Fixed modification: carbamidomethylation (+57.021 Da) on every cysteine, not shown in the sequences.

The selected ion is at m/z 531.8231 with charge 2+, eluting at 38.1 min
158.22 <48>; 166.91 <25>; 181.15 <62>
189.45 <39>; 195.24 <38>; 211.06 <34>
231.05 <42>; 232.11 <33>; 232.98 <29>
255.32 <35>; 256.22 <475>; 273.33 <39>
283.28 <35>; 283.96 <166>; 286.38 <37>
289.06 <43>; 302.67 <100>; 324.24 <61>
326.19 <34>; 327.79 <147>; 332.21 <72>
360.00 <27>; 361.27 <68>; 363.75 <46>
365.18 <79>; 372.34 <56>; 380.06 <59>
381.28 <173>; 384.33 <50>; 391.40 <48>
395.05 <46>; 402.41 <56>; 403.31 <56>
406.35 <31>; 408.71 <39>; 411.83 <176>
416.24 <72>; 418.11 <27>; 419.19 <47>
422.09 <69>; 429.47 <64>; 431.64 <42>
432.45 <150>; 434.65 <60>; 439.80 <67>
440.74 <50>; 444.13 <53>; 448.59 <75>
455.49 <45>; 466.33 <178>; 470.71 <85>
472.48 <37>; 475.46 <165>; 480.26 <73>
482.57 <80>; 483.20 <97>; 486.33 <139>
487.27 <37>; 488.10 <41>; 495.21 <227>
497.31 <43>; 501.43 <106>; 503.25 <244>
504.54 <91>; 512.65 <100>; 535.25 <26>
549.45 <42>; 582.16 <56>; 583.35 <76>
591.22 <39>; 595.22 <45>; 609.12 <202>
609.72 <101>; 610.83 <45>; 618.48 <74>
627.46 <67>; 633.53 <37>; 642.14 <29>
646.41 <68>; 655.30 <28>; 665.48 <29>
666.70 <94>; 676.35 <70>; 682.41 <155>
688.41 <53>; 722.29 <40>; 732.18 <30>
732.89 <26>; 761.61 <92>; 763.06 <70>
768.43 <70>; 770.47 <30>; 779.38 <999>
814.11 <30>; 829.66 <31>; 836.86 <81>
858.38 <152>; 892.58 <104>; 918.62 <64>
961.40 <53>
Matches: unassigned

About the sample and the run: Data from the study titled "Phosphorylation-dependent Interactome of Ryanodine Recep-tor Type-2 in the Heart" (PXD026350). Sample: Mus musculus. The sample: material: heart ventricle lysate. The peptides result from digestion with trypsin. How were the spectra acquired? On LTQ Orbitrap Discovery, using CID. The fragment scans are low resolution (about ±0.5 m/z).